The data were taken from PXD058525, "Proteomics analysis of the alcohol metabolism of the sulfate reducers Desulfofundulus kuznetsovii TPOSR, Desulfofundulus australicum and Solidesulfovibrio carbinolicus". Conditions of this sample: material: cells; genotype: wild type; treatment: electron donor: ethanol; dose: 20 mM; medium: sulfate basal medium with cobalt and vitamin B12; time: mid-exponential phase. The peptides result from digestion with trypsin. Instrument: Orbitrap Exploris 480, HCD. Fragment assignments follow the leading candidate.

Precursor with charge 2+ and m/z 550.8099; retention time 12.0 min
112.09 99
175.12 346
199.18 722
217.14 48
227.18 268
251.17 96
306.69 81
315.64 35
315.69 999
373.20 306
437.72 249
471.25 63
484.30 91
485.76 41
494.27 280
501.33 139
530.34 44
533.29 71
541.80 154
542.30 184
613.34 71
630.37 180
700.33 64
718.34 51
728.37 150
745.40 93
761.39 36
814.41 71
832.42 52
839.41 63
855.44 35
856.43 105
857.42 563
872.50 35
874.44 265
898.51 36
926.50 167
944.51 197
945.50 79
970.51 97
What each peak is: 315.69 = y5++, 199.18 = a2, 857.42 = y7-NH3, 175.12 = y1, 373.20 = y6++, 494.27 = y8++, 227.18 = b2, 874.44 = y7, 437.72 = y7++, 542.30 = prec-NH3++, 630.37 = y5, 926.50 = b8, 541.80 = prec-H2O++, 728.37 = y6-NH3, 501.33 = y4, 856.43 = y7-H2O, 112.09 = R-NH3 immonium, 970.51 = y8-NH3, 251.17 = y4++, 745.40 = y6, 484.30 = y4-NH3, 306.69 = y5-H2O++, 613.34 = y5-NH3, 471.25 = b4, 485.76 = y8-NH3++, 898.51 = a8
Proposed peptide: LIEDEGLRR
Certainty: high, 99%
Modifications: none; Formula: C46H81N15O16; Theoretical neutral mass: 1099.5986 Da; Precursor mass error: +6.1 ppm; Explained intensity: 87%; Bond coverage: 6 of 8; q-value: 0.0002; Source protein: (Fe-S)-binding protein (C3Y92_01880, A0A4P6HGJ0); Location: 8-16; Order not shown by the fragments: G6-R8